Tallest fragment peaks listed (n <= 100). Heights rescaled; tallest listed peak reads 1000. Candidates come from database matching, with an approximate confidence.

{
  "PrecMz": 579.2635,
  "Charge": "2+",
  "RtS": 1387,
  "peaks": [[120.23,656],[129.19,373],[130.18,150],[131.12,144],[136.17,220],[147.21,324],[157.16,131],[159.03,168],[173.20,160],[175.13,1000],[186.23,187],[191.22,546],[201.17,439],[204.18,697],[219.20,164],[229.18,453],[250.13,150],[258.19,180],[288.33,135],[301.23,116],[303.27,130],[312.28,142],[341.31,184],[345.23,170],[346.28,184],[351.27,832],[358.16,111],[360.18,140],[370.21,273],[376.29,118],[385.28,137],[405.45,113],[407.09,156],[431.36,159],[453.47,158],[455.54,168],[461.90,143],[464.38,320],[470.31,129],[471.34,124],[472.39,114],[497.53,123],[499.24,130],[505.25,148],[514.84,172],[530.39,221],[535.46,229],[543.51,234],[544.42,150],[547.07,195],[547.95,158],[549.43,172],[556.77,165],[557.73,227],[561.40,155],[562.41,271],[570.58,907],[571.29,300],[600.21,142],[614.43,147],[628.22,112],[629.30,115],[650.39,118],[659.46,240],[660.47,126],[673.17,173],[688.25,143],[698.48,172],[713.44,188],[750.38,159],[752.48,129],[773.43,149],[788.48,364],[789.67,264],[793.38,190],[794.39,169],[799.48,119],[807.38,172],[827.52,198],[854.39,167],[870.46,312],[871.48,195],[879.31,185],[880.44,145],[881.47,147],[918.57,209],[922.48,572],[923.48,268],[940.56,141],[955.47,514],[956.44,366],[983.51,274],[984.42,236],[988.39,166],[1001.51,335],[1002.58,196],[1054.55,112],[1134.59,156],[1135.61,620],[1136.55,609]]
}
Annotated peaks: 120.23 [imm(F)], 157.16 [y1-H2O], 175.13 [y1], 191.22 [a2], 201.17 [b2-H2O], 219.20 [b2], 288.33 [y2], 370.21 [b3], 385.28 [y3-NH3], 470.31 [y7++], 499.24 [b4], 530.39 [y4], 570.58 [precursor-H2O++], 628.22 [b5], 659.46 [y5], 660.47 [y5 isotope], 788.48 [y6], 870.46 [b7], 871.48 [b7 isotope], 983.51 [b8]
Suggested sequence: AFEEEQNLR + a sodium ion in place of a proton (+21.982 Da) (site open) [probable, 90%]

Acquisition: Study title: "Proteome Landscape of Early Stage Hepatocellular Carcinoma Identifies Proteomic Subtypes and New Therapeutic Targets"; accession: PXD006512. The material is from Homo sapiens. The proteins underwent trypsin digestion. Data were collected with HCD fragmentation on Orbitrap Fusion. Low-resolution MS/MS; allow 0.5 m/z on fragment masses.